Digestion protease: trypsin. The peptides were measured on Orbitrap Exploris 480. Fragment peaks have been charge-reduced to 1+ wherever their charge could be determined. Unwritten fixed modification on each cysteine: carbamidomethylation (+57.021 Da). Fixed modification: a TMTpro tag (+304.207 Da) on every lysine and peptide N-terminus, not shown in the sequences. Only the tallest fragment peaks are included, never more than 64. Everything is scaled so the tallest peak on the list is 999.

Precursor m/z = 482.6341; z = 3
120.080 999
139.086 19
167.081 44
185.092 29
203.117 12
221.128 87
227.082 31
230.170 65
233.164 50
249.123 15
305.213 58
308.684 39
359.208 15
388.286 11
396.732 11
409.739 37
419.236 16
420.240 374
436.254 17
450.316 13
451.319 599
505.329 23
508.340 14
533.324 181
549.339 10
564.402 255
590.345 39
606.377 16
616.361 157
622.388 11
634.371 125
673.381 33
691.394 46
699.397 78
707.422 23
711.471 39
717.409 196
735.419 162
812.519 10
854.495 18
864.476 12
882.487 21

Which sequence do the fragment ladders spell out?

Precursor m/z = 482.6341, charge = 3+, neutral mass = 1444.880 Da.

In the y series, reading runs from the C-terminus and begins at water plus a proton (19.018):
y1 451.319: +432.301 = K(+304.21)
y2 564.402: +113.083 = L/I
y3 711.471: +147.069 = F
y4 812.519: +101.048 = T
From the last y ion up to MH+: 633.37 = a gap, left open

b ladder as read from the N-terminus, with a proton (1.007) as the base:
b1 420.240: +419.233 = D with the terminal +304.21
b2 533.324: +113.084 = L/I
b3 634.371: +101.047 = T
b4 735.419: +101.048 = T
b5 882.487: +147.068 = F
Subtracting water and the last b ion from MH+: 545.39 = a gap consistent with K(+304.21) + L/I

Record: peptide DLTTFLK, matched; mass 1444.879 Da, calculated. Note that the steps do not separate L from I.

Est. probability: 0.99
Fragment annotation: 120.080 [imm. F], 221.128 [internal TF-CO], 249.123 [internal TF], 305.213 [cleaved tag], 420.240 [b1+], 451.319 [y1+], 505.329 [a2+], 533.324 [b2+], 564.402 [y2+], 606.377 [a3+], 616.361 [b3-H2O+], 634.371 [b3+], 707.422 [a4+], 711.471 [y3+], 717.409 [b4-H2O+], 735.419 [b4+], 812.519 [y4+], 854.495 [a5+], 864.476 [b5-H2O+], 882.487 [b5+]